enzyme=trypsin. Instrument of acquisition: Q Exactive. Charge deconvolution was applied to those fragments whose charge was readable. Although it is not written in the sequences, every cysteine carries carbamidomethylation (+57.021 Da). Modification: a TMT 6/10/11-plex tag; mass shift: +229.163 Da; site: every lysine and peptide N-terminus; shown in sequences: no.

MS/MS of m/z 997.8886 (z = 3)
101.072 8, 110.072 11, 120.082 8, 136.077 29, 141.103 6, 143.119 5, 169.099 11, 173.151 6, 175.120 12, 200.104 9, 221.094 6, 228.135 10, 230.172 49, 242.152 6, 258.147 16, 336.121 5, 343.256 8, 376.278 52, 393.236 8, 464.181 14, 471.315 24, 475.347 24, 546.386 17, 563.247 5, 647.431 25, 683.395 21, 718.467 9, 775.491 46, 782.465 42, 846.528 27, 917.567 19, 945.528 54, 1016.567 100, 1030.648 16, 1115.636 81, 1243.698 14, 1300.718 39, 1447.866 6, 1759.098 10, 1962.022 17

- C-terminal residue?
  K, lysine.

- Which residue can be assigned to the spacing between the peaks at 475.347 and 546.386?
  A residue mass of 71.037, that of alanine (A), matches the observed gap of 71.039.

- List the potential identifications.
  LQPDVYAVQGYDAAQLLAAGATAVK 99%

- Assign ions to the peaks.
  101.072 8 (Imm-Q), 110.072 11 (?), 120.082 8 (?), 136.077 29 (Imm-Y), 141.103 6 (?), 143.119 5 (?), 169.099 11 (?), 173.151 6 (?), 175.120 12 (?), 200.104 9 (internal AQ), 221.094 6 (internal GY), 228.135 10 (internal VQ), 230.172 49 (cleaved tag), 242.152 6 (internal QL), 258.147 16 (?), 336.121 5 (internal GYD), 343.256 8 (b1+), 376.278 52 (y1+), 393.236 8 (?), 464.181 14 (internal QGYD), 471.315 24 (b2+), 475.347 24 (y2+), 546.386 17 (y3+), 563.247 5 (?), 647.431 25 (y4+), 683.395 21 (b4+), 718.467 9 (y5+), 775.491 46 (y6+), 782.465 42 (b5+), 846.528 27 (y7+), 917.567 19 (y8+), 945.528 54 (b6+), 1016.567 100 (b7+), 1030.648 16 (y9+), 1115.636 81 (b8+), 1243.698 14 (b9+), 1300.718 39 (b10+), 1447.866 6 (?), 1759.098 10 (?), 1962.022 17 (b16+)

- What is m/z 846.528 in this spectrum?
  The ion y7+ gives the peak at m/z 846.528; it corresponds to the last 7 residues (AGATAVK), charge 1+.